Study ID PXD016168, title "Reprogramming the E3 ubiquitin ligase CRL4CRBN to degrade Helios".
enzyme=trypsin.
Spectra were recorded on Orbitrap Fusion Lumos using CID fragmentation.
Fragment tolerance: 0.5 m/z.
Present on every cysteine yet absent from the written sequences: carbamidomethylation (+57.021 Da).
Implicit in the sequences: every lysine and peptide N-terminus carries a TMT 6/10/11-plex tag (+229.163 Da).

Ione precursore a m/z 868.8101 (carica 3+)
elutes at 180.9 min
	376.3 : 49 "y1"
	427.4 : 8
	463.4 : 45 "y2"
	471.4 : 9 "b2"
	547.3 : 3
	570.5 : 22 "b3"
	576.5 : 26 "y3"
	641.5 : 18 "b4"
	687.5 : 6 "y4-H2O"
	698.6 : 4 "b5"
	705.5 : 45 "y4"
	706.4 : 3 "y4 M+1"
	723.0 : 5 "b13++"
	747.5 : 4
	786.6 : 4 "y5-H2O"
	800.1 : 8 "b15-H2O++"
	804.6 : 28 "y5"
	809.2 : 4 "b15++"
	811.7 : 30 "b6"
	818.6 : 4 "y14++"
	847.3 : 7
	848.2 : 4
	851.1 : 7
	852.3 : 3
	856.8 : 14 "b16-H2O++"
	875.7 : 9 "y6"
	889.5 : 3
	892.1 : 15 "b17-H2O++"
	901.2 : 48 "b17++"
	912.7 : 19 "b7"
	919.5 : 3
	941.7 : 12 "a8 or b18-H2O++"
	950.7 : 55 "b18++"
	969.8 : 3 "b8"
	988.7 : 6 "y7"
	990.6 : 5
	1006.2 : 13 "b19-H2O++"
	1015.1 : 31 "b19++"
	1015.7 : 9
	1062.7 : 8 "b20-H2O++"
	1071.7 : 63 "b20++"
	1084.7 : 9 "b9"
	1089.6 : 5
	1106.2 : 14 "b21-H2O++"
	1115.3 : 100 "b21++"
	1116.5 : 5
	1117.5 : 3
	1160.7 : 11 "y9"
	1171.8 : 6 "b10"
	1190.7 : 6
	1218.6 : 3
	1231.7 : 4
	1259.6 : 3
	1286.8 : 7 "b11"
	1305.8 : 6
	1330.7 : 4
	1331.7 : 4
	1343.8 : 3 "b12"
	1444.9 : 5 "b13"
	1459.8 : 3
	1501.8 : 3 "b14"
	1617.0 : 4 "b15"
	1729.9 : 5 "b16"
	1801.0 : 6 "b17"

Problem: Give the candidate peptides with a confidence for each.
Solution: QIVAGLTGDSDGTGDLAVELSK [0.99]

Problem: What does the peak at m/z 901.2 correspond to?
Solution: m/z 901.2 is due to b17++, that is, the first 17 residues (QIVAGLTGDSDGTGDLA), charge 2+.

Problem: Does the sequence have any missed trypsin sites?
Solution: There are none.

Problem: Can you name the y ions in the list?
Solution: y1, y2, y3, y4, y5, y6, y7, y9 and y14.